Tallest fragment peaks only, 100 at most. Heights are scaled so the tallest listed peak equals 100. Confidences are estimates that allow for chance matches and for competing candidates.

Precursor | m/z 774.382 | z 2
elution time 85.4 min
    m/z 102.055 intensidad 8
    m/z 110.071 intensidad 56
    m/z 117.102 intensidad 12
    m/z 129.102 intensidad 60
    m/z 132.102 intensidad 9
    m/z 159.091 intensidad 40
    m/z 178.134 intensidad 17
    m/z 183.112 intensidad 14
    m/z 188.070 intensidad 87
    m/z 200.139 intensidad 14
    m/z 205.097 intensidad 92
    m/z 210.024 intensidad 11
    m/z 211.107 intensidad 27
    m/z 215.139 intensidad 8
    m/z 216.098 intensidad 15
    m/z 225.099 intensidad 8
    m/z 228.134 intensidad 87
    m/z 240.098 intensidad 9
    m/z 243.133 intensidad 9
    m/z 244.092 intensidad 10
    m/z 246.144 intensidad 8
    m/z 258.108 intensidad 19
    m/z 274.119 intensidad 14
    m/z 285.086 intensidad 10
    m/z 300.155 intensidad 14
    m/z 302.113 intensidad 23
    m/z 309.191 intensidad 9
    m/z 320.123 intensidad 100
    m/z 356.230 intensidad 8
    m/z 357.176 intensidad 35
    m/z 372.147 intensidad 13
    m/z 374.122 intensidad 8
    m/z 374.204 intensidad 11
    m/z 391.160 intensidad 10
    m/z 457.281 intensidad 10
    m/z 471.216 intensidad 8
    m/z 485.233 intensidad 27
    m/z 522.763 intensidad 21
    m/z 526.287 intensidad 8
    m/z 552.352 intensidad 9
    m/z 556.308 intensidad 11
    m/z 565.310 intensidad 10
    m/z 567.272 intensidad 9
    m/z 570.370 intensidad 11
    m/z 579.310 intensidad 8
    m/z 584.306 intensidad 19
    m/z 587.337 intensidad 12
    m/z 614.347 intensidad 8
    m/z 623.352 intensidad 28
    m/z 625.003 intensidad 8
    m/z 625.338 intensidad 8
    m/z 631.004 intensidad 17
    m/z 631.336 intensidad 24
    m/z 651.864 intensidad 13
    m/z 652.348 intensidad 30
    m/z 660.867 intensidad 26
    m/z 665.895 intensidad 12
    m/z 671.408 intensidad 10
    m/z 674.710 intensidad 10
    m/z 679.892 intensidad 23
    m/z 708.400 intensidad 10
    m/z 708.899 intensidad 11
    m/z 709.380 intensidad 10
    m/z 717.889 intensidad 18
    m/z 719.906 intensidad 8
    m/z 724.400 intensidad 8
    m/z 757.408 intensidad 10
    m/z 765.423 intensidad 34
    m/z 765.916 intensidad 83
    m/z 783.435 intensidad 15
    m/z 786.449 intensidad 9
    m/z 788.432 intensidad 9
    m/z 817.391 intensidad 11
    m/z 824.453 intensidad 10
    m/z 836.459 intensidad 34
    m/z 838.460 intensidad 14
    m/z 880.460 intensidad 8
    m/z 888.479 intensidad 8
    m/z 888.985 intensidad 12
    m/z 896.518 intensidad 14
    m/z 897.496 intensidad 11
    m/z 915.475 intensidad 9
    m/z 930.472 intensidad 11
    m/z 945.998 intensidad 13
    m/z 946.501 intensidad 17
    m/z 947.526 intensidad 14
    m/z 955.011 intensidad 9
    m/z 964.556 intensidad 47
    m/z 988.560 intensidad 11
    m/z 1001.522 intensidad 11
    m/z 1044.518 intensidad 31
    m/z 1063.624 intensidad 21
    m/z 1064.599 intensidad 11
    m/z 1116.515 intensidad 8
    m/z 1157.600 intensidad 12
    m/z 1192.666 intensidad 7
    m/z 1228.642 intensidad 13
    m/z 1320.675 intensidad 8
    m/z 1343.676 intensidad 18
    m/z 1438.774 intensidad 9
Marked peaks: 205.097 (y1 +W), 320.123 (y2 +D), 391.160 (y3 +A), 228.134 (b2 +VQ), 356.230 (b3 +K), 457.281 (b4 +T), 671.408 (b6 +LT), 915.475 (b8 +DE), 1044.518 (b9 +E), 522.763 (b9^2+), 1157.600 (b10 +L), 579.310 (b10^2+), 1228.642 (b11 +A), 1343.676 (b12 +D), 302.113 (y2-H2O), 211.107 (b2-NH3), 552.352 (b5-H2O), 200.139 (a2), 300.155 (LAD internal), 374.122 (DEE internal), 102.055 (immonium E), 159.091 (immonium W)
Sequence: VQKTLTDEELADW
Confidence in the match: high, 99%
PTMs: none
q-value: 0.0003
Species: Homo sapiens
Measured neutral mass: 1546.749 Da

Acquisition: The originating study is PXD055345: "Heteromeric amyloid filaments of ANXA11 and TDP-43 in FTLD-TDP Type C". Taxon: Homo sapiens. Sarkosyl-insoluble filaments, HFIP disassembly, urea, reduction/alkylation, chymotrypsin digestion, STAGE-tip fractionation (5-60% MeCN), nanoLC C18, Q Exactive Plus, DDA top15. The sample: material: prefrontal cortex, sarkosyl-insoluble filament extract; clinical group: FTLD-TDP type C; extract: sarkosyl-insoluble, chymotrypsin digest; fraction: 1. The protease used was chymotrypsin. Recorded with HCD fragmentation (instrument: Q Exactive Plus).